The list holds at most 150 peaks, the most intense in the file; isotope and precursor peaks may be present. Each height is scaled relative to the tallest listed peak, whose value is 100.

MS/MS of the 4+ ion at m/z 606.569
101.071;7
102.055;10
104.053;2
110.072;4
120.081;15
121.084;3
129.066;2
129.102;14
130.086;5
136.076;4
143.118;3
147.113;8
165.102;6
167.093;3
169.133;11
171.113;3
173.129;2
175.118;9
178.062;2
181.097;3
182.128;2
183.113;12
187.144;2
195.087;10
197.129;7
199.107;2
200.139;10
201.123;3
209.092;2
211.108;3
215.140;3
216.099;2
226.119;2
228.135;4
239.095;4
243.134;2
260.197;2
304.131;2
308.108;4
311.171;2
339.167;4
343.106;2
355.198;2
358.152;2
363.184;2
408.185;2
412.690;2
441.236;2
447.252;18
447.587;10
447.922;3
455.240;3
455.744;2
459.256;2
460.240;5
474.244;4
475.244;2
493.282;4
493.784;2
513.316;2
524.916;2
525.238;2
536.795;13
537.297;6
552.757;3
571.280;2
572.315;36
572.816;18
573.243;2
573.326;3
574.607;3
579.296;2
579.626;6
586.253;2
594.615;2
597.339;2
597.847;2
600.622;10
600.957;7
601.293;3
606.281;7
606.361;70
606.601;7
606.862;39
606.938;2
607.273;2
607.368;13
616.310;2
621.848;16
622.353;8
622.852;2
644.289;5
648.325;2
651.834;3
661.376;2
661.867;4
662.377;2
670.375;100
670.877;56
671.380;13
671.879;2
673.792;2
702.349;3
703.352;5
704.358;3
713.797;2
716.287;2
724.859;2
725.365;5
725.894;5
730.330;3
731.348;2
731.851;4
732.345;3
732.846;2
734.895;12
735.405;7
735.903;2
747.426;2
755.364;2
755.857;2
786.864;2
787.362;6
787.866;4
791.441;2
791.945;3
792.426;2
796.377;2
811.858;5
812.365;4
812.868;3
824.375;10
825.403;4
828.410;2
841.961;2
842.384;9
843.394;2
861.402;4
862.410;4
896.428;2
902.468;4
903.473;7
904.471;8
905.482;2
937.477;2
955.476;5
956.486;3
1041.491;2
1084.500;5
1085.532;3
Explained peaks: y1 (175.118) | y4 (513.316) | y9^2+ (493.282) | y10^2+ (536.795) | y11^2+ (572.315) | y12^2+ (621.848) | y13^2+ (670.375) | y13^3+ (447.252) | y14^2+ (734.895) | y15^2+ (791.441) | y16^2+ (841.961) | b2 (200.139) | b6 (644.289) | b8 (842.384) | b9 (955.476) | y13-H2O^2+ (661.376) | y13-NH3^2+ (661.867) | y14-H2O^2+ (725.894) | b2-H2O (182.128) | b2-NH3 (183.113) | b3-H2O (311.171) | b8-H2O (824.375) | b8-H2O^2+ (412.690) | VA-CO internal (143.118) | PV-CO internal (169.133) | VA internal (171.113) | PT-H2O internal (181.097) | TL-CO internal (187.144) | PV internal (197.129) | PT internal (199.107) | TL internal (215.140) | PQ internal (226.119) | LE internal (243.134) | PVAS internal (355.198) | PTLE internal (441.236) | Q immonium (101.071) | E immonium (102.055) | y13^3+ iso1 (447.587) | y13^3+ iso2 (447.922) | y9^2+ iso1 (493.784) | y10^2+ iso1 (537.297) | y11^2+ iso1 (572.816) | y12^2+ iso1 (622.353) | y12^2+ iso2 (622.852) | y13^2+ iso1 (670.877) | y13^2+ iso2 (671.380) | y13^2+ iso3 (671.879) | y15^2+ iso1 (791.945) | b8 iso1 (843.394) | b9 iso1 (956.486)
Suggested sequence: AKEEDAPTLEPVASSATGRPQIR, confident, 99%
Mods: none
Formula: C102H171N31O37
Bonds covered: 12 of 22
Protein match: Transcription factor CBF/NF-Y/archaeal histone domain-containing protein (AXG93_2727s1310, A0A176VEK2)
Position in protein: 186-208

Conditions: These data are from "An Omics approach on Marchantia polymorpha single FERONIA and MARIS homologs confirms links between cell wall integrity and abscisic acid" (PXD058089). The analysed material came from Marchantia polymorpha. The sample: run type: fraction series; material: thallus with rhizoids; pooled conditions: Tak-1, Tak-2, Mpfer-1, Mpmri-1; extract: strong cation exchange fractionation; fraction: SCX fraction 8. Proteins were subjected to digestion with trypsin. Tandem mass spectra were obtained on Q Exactive Plus by means of HCD fragmentation.